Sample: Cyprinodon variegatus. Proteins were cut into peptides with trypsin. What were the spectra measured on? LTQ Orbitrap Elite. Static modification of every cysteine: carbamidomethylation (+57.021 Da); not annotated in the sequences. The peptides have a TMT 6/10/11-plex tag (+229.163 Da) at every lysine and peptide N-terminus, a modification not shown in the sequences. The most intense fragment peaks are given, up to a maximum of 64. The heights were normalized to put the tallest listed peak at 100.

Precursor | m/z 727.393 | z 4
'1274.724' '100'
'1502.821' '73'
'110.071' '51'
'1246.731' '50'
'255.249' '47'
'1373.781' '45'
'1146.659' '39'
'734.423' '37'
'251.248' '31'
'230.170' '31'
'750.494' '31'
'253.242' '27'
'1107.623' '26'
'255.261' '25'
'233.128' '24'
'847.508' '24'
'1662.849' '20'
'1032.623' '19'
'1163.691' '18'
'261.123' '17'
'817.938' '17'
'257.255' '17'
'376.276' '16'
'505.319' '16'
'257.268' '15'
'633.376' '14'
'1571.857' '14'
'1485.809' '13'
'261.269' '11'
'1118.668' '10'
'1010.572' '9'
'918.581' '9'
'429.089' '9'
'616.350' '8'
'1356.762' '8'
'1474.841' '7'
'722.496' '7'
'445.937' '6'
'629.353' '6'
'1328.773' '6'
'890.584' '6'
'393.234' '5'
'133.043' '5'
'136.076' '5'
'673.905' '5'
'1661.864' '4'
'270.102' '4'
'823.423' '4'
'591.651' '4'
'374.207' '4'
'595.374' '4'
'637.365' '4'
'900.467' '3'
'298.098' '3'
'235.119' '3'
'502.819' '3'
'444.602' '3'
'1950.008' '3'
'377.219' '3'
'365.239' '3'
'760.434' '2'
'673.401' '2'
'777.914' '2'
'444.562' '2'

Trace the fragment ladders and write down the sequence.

Precursor m/z 727.393, charge 4+, neutral mass 2905.543 Da.

y ladder as read from the C-terminus, with water plus a proton (19.018) as the base:
y1 376.276: +357.258 = K(+229.16)
y2 505.319: +129.043 = E
y3 633.376: +128.057 = Q
y4 734.423: +101.047 = T
y5 847.508: +113.085 = L/I
y6 1010.572: +163.064 = Y
y7 1107.623: +97.051 = P
Last y ion to MH+: 1798.93 = unidentified residues

Here is the b series, read from the N-terminus and starting from a proton (1.007):
b1 393.234: +392.227 = Y with the terminal +229.16
b2 750.494: +357.260 = K(+229.16)
b4 918.581: +168.087 = a gap that could be A + P
b5 1032.623: +114.042 = N
b6 1146.659: +114.036 = N
b7 1274.724: +128.065 = Q
b8 1373.781: +99.057 = V

b 1373.781 plus y 1107.623 differs from the neutral mass plus two protons by 426.15 = unidentified residues

The steps fix YK<168.087>NNQV<426.15>PYLTQEK, where a mass stands for residues that they leave open. Read L as L or I.

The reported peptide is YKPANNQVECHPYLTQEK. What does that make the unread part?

168.087: PA, 168.090 by calculation
426.15: EC[Carbamidomethyl]H, 426.132 by calculation
Whole peptide: calculated 2905.536 Da, measured 2905.543.

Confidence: 0.99
Fragment matches: 376.276: y1 +K | 505.319: y2 +E | 633.376: y3 +Q | 734.423: y4 +T | 847.508: y5 +L | 1010.572: y6 +Y | 1107.623: y7 +P | 393.234: b1 +Y | 750.494: b2 +K | 918.581: b4 +PA | 1032.623: b5 +N | 1146.659: b6 +N | 1274.724: b7 +Q | 1373.781: b8 +V | 900.467: b11 2+ +ECH | 616.350: y3-NH3 | 629.353: b7-NH3 2+ | 1356.762: b8-NH3 | 1485.809: b9-NH3 | 823.423: b10-NH3 2+ | 365.239: a1 | 722.496: a2 | 890.584: a4 | 1118.668: a6 | 1246.731: a7 | 233.128: PY-CO internal | 235.119: HP internal | 261.123: PY internal | 270.102: CH-CO internal | 298.098: CH internal | 374.207: PYL internal | 110.071: imm(H) | 133.043: imm(C(cam)) | 136.076: imm(Y) | 230.170: cleaved tag